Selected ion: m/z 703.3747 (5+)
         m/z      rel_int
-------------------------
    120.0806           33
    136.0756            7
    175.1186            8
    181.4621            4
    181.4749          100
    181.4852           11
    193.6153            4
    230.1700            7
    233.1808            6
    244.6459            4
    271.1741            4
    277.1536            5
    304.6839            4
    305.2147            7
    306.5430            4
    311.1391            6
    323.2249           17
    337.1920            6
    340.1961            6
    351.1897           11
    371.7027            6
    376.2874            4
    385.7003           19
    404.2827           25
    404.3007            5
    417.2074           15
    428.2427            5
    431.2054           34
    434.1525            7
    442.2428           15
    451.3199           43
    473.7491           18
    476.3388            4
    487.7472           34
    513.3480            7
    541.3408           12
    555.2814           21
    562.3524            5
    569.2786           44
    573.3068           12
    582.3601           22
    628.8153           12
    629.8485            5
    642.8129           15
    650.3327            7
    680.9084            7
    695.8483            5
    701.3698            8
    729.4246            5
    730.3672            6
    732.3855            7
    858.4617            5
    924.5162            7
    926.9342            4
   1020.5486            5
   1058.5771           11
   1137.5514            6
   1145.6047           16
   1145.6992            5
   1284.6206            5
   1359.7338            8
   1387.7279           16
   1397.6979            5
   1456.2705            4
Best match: [TMTpro]-VHC[Carbamidomethyl]C[Carbamidomethyl]LYFIPATGHSLRPLDIEFMK[TMTpro]
Assignment confidence: confident
Modified residues: a TMTpro tag on the N-terminus, carbamidomethylation on C3, carbamidomethylation on C4 and a TMTpro tag on K24
Molecular formula: C148[13C]14H252N36[15N]4O40S3
Explained intensity: 46%
Bond coverage: 11 of 23
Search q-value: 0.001
Neutral mass: 3511.837 Da
Order taken from the database: P9-E21
Peak identities: {"b6(2+)": 569.2786, "y1": 451.3199, "b4(2+)": 431.2054, "b5(2+)": 487.7472, "immonium F": 120.0806, "b1": 404.2827, "y2": 582.3601, "b7(2+)": 642.8129, "b2": 541.3408, "b3(2+)": 351.1897, "y16(2+)": 1058.5771, "b3": 701.3698, "a2": 513.3480, "C[Carbamidomethyl]C[Carbamidomethyl]L internal": 434.1525, "immonium Y": 136.0756, "intact tag": 305.2147, "YF internal": 311.1391, "b6": 1137.5514, "y3": 729.4246, "LY internal": 277.1536, "b7": 1284.6206, "b8": 1397.6979, "b2(2+)": 271.1741, "a1": 376.2874}

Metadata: The study's record names Homo sapiens and Mus musculus. Proteins were subjected to digestion with trypsin. Instrument: Orbitrap Eclipse (fragmentation by HCD).